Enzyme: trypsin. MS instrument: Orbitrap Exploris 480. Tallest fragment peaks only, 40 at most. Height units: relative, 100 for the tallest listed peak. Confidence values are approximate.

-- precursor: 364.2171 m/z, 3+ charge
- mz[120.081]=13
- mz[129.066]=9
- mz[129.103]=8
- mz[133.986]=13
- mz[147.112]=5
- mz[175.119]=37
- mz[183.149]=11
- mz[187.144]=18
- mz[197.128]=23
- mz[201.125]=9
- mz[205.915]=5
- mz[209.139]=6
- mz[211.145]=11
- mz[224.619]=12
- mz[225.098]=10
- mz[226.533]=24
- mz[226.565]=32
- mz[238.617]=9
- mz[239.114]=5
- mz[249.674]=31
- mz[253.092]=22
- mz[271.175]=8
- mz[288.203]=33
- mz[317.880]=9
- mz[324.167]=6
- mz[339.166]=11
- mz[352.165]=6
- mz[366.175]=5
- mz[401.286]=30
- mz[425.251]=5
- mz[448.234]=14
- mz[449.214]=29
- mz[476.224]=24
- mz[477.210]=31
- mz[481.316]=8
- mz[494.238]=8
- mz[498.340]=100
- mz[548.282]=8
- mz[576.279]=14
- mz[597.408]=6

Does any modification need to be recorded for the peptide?
No modifications to list.

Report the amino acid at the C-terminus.
R = arginine.

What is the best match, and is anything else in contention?
QIDHVPLIR
Conf.: secure, 99%

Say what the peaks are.
498.340 is y4+, 175.119 is y1+, 288.203 is y2+, 477.210 is b4-NH3+, 249.674 is y4++, 401.286 is y3+, 449.214 is int. DHVP, 476.224 is b4-H2O+, 197.128 is int. VP, 253.092 is int. DH, 576.279 is b5-NH3+, 183.149 is int. PL-CO, 339.166 is b3-H2O+, 211.145 is int. PL, 225.098 is int. DH-CO, 238.617 is b4-H2O++, 271.175 is y2-NH3+, 494.238 is b4+, 481.316 is y4-NH3+, 597.408 is y5+, 366.175 is int. IDH, 425.251 is y7++

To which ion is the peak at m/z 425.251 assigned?
The ion at m/z 425.251 is y7++, corresponding to the last 7 residues (DHVPLIR), charge 2+.

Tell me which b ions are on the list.
b4.

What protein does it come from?
Clathrin heavy chain (FOMPIDRAFT_98027, S8FRR9, Fomitopsis schrenkii), residues 1447 to 1455.